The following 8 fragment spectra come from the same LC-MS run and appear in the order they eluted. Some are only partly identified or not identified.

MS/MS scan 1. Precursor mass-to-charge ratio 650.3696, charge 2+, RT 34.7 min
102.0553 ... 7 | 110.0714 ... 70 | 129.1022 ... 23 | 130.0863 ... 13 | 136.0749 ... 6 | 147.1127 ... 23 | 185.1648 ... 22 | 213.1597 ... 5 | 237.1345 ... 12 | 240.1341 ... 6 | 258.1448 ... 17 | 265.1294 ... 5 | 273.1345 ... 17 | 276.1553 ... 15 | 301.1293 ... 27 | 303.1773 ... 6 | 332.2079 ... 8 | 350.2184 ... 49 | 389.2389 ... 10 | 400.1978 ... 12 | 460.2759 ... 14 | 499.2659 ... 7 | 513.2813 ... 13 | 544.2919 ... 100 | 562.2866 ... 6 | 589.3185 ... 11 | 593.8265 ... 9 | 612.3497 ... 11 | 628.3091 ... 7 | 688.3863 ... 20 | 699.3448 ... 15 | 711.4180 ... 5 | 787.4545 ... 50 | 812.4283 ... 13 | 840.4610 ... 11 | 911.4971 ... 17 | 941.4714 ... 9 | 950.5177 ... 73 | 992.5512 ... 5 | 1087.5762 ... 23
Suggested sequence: IVHYVVEALEK
Confidence in the match: very strong, 99%
Alternative assignments: none close
Peak identities: 147.1127 y1 +K | 276.1553 y2 +E | 389.2389 y3 +L | 460.2759 y4 +A | 589.3185 y5 +E | 688.3863 y6 +V | 787.4545 y7 +V | 950.5177 y8 +Y | 1087.5762 y9 +H | 544.2919 y9²⁺ | 593.8265 y10²⁺ +V | 213.1597 b2 +IV | 350.2184 b3 +H | 513.2813 b4 +Y | 612.3497 b5 +V | 711.4180 b6 +V | 840.4610 b7 +E | 911.4971 b8 +A | 129.1022 y1-H2O | 130.0863 y1-NH3 | 258.1448 y2-H2O | 332.2079 b3-H2O | 185.1648 a2 | 237.1345 VH internal | 273.1345 HY-CO internal | 301.1293 HY internal | 400.1978 VHY internal | 499.2659 VHYV internal | 102.0553 imm. E | 110.0714 imm. H | 136.0749 imm. Y

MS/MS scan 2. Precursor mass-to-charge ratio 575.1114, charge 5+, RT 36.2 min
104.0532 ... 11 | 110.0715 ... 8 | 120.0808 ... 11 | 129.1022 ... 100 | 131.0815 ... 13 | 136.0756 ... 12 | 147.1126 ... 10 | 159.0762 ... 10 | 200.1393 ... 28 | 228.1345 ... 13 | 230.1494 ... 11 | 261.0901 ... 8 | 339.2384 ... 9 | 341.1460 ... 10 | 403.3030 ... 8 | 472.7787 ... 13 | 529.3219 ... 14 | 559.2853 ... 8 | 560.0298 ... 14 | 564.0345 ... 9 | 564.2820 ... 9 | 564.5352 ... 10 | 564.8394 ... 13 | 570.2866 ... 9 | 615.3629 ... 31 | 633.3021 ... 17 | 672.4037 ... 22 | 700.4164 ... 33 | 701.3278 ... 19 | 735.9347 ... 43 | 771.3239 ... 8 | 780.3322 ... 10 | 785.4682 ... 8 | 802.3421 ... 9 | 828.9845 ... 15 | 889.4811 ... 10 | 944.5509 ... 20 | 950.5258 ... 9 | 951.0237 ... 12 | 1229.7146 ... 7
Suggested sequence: TKPQDMISAGGESVAGITAISGKPGDKKK
Confidence in the match: very strong, 99%
Alternative assignments: none close
Peak identities: 147.1126 y1 +K | 403.3030 y3 +KK | 672.4037 y6 +PGD | 944.5509 y9 +SGK | 472.7787 y9²⁺ | 529.3219 y10²⁺ +I | 564.8394 y11²⁺ +A | 1229.7146 y12 +T | 615.3629 y12²⁺ | 700.4164 y14²⁺ +GI | 735.9347 y15²⁺ +A | 785.4682 y16²⁺ +V | 828.9845 y17²⁺ +S | 950.5258 y20²⁺ +GGE | 230.1494 b2 +TK | 228.1345 b4²⁺ +PQ | 570.2866 b5 +D | 701.3278 b6 +M | 129.1022 y1-H2O | 131.0815 SA-CO internal | 159.0762 SA internal | 341.1460 PQD internal | 104.0532 imm. M | 951.0237 y20²⁺ iso1

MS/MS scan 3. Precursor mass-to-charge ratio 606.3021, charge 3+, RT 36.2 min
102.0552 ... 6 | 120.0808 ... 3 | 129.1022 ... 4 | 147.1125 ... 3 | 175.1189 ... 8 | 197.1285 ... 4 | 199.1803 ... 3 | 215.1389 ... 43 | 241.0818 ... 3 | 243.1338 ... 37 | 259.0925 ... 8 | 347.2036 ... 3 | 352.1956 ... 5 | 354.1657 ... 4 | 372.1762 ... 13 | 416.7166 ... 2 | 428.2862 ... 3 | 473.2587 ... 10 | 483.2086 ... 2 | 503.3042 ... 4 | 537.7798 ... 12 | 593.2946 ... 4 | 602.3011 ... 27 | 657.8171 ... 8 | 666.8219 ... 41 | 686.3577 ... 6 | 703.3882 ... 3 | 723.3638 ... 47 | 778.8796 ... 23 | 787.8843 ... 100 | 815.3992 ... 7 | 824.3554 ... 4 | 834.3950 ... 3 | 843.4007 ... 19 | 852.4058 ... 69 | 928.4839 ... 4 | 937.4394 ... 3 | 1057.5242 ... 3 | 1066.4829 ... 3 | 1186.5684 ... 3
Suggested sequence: IEELEEEIEAERATR
Confidence in the match: weak, 45%
Alternative assignments: IEELEEELEAERTAR [weak, 45%]
The fragments do not clearly separate these candidates.
Peak identities for the leading candidate: 175.1189 y1 +R | 347.2036 y3 +AT | 503.3042 y4 +R | 703.3882 y6 +AE | 352.1956 y6²⁺ | 416.7166 y7²⁺ +E | 473.2587 y8²⁺ +I | 537.7798 y9²⁺ +E | 602.3011 y10²⁺ +E | 666.8219 y11²⁺ +E | 723.3638 y12²⁺ +L | 787.8843 y13²⁺ +E | 852.4058 y14²⁺ +E | 243.1338 b2 +IE | 372.1762 b3 +E | 686.3577 y6-NH3 | 815.3992 y7-NH3 | 928.4839 y8-NH3 | 1057.5242 y9-NH3 | 1186.5684 y10-NH3 | 593.2946 y10-H2O²⁺ | 657.8171 y11-H2O²⁺ | 778.8796 y13-H2O²⁺ | 843.4007 y14-H2O²⁺ | 354.1657 b3-H2O | 215.1389 a2 | 241.0818 EE-H2O internal | 259.0925 EE internal | 102.0552 imm. E

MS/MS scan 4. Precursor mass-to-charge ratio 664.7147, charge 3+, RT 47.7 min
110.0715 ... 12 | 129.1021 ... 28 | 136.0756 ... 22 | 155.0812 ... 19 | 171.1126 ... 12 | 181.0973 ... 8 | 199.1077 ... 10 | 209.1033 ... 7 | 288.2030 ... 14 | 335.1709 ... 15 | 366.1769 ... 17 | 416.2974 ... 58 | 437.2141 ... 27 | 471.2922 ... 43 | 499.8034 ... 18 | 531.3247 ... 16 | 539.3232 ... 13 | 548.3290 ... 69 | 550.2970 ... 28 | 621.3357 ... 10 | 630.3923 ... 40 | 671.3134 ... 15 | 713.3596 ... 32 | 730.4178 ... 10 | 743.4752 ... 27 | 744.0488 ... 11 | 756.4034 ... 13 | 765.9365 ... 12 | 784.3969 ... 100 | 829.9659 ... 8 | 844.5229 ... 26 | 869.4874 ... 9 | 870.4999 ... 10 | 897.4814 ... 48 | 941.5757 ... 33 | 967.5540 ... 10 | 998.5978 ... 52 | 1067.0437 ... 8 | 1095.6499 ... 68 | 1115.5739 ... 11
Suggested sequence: LDHALYALPGPTIVDLRK
Confidence in the match: very strong, 99%
Alternative assignments: none close
Peak identities: 416.2974 y3 +LRK | 531.3247 y4 +D | 630.3923 y5 +V | 743.4752 y6 +I | 844.5229 y7 +T | 941.5757 y8 +P | 471.2922 y8²⁺ | 998.5978 y9 +G | 499.8034 y9²⁺ | 1095.6499 y10 +P | 548.3290 y10²⁺ | 366.1769 b3 +LDH | 437.2141 b4 +A | 550.2970 b5 +L | 713.3596 b6 +Y | 784.3969 b7 +A | 897.4814 b8 +L | 129.1021 y1-H2O | 539.3232 y10-H2O²⁺ | 756.4034 a7 | 869.4874 a8 | 155.0812 PG internal | 171.1126 PT-CO internal | 181.0973 PT-H2O internal | 199.1077 PT internal | 209.1033 HA internal | 110.0715 imm. H | 136.0756 imm. Y

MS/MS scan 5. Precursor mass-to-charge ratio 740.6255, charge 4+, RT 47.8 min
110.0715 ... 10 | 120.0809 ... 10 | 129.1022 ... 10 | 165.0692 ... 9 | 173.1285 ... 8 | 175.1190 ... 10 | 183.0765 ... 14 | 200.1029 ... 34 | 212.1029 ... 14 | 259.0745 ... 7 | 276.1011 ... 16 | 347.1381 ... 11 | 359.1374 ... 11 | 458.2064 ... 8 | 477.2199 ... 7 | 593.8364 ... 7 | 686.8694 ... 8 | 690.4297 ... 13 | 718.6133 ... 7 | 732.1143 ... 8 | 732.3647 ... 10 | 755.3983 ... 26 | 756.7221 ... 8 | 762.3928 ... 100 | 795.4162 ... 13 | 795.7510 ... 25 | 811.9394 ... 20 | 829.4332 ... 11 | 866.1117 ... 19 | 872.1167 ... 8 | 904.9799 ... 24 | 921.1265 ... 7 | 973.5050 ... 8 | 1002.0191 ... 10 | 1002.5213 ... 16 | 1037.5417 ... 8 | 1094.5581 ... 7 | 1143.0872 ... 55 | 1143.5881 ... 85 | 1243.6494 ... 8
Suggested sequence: AQM[+15.9949]QTVPNAGHWIHADRPQDFIAAIR
Confidence in the match: very strong, 99%
Alternative assignments: none close
Peak identities: 175.1190 y1 +R | 690.4297 y6 | 593.8364 y10²⁺ | 686.8694 y12²⁺ +AD | 755.3983 y13²⁺ +H | 811.9394 y14²⁺ +I | 904.9799 y15²⁺ +W | 973.5050 y16²⁺ +H | 1002.0191 y17²⁺ +G | 1037.5417 y18²⁺ +A | 1094.5581 y19²⁺ +N | 1143.0872 y20²⁺ +P | 762.3928 y20³⁺ | 795.4162 y21³⁺ +V | 200.1029 b2 +AQ | 347.1381 b3 +M[+15.9949] | 183.0765 b2-NH3 | 212.1029 PN internal | 276.1011 QM[+15.9949] internal | 477.2199 PNAGH internal | 110.0715 imm. H | 120.0809 imm. F | 795.7510 y21³⁺ iso1 | 1002.5213 y17²⁺ iso1 | 1143.5881 y20²⁺ iso1

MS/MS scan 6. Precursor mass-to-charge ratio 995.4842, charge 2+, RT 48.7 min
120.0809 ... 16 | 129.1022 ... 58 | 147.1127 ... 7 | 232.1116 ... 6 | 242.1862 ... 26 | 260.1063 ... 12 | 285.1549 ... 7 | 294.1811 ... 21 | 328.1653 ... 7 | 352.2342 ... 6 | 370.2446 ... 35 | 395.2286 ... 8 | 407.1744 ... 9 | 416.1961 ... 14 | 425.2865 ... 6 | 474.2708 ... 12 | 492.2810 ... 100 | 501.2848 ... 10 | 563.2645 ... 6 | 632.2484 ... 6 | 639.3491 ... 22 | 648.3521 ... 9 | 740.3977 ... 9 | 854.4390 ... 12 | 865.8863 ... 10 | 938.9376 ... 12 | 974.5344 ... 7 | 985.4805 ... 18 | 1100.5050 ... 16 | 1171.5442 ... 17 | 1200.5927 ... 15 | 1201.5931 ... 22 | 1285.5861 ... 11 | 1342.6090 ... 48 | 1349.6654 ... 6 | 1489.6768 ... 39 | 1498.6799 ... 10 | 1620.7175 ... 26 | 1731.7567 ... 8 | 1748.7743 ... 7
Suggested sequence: LKQMFGNADMNTFPTFK
Confidence in the match: very strong, 99%
Alternative assignments: none close
Peak identities: 147.1127 y1 +K | 294.1811 y2 +F | 395.2286 y3 +T | 492.2810 y4 +P | 639.3491 y5 +F | 740.3977 y6 +T | 854.4390 y7 +N | 985.4805 y8 +M | 1100.5050 y9 +D | 1171.5442 y10 +A | 1285.5861 y11 +N | 1342.6090 y12 +G | 1489.6768 y13 +F | 1620.7175 y14 +M | 1748.7743 y15 +Q | 938.9376 y16²⁺ +K | 242.1862 b2 +LK | 370.2446 b3 +Q | 501.2848 b4 +M | 648.3521 b5 +F | 1498.6799 b13 | 129.1022 y1-H2O | 474.2708 y4-H2O | 1731.7567 y15-NH3 | 865.8863 y15-H2O²⁺ | 352.2342 b3-H2O | 232.1116 QM-CO internal | 260.1063 QM internal | 407.1744 QMF internal | 120.0809 imm. F

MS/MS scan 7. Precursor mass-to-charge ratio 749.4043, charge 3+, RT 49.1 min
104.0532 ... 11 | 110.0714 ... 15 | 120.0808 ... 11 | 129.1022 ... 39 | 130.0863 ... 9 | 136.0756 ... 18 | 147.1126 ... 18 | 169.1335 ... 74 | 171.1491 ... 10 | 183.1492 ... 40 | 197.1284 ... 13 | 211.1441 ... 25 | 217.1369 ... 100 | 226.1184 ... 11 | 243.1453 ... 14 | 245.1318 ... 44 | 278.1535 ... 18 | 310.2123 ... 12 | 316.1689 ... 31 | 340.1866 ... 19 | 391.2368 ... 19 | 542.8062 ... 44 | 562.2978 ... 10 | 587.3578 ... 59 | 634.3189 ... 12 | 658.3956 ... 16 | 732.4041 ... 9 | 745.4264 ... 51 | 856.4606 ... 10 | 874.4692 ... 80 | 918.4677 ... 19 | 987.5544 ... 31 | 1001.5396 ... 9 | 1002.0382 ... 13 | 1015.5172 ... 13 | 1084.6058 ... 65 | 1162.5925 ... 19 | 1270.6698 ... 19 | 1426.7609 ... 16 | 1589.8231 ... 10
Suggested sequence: IMAVNKYGVGEPLESAPVLMK
Confidence in the match: very strong, 99%
Alternative assignments: none close
Peak identities: 147.1126 y1 +K | 278.1535 y2 +M | 391.2368 y3 +L | 587.3578 y5 +PV | 658.3956 y6 +A | 745.4264 y7 +S | 874.4692 y8 +E | 987.5544 y9 +L | 1084.6058 y10 +P | 542.8062 y10²⁺ | 1270.6698 y12 +GE | 1426.7609 y14 +GV | 1589.8231 y15 +Y | 1001.5396 y19²⁺ | 245.1318 b2 +IM | 316.1689 b3 +A | 1162.5925 b11 | 129.1022 y1-H2O | 130.0863 y1-NH3 | 856.4606 y8-H2O | 217.1369 a2 | 169.1335 PV-CO internal | 183.1492 PL-CO internal | 197.1284 PV internal | 211.1441 PL internal | 243.1453 NK internal | 310.2123 PVL internal | 340.1866 EPL internal | 104.0532 imm. M | 136.0756 imm. Y | 1002.0382 y19²⁺ iso1

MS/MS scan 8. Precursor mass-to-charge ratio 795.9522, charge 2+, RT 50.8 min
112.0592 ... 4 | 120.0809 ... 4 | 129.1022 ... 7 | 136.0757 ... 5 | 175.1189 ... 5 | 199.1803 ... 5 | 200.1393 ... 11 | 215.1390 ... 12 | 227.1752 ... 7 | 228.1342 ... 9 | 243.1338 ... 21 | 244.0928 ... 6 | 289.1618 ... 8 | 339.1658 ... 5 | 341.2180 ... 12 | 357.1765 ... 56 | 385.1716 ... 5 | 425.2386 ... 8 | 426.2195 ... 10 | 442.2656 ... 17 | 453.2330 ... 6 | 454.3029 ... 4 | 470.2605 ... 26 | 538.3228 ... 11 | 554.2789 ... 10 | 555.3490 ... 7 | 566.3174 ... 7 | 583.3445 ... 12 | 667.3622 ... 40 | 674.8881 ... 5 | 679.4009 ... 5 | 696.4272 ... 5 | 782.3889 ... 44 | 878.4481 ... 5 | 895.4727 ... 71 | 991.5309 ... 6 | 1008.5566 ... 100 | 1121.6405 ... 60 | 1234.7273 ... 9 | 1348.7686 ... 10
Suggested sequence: LENLLLLDLQHNR
Confidence in the match: very strong, 99%
Alternative assignments: none close
Peak identities: 175.1189 y1 +R | 289.1618 y2 +N | 426.2195 y3 +H | 554.2789 y4 +Q | 667.3622 y5 +L | 782.3889 y6 +D | 895.4727 y7 +L | 1008.5566 y8 +L | 1121.6405 y9 +L | 1234.7273 y10 +L | 1348.7686 y11 +N | 674.8881 y11²⁺ | 243.1338 b2 +LE | 357.1765 b3 +N | 470.2605 b4 +L | 583.3445 b5 +L | 696.4272 b6 +L | 878.4481 y7-NH3 | 991.5309 y8-NH3 | 339.1658 b3-H2O | 453.2330 b4-NH3 | 566.3174 b5-NH3 | 679.4009 b6-NH3 | 215.1390 a2 | 442.2656 a4 | 555.3490 a5 | 199.1803 LL-CO internal | 200.1393 NL-CO internal | 227.1752 LL internal | 228.1342 NL internal | 244.0928 EN internal | 341.2180 NLL internal | 454.3029 NLLL internal

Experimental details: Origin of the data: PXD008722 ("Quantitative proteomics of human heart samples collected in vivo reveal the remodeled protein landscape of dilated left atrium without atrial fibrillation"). Origin (species): Homo sapiens. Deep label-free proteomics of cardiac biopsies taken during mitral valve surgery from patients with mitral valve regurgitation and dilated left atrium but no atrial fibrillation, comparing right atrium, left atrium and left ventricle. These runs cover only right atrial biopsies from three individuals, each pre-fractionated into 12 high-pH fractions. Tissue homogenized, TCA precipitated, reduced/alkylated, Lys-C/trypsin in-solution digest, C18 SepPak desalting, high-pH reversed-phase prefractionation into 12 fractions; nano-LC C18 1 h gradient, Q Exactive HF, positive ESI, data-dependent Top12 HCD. Experimental condition: material: right atrium biopsy; clinical group: mitral valve regurgitation; fraction: 5. Digested with trypsin. Which fragmentation method? HCD.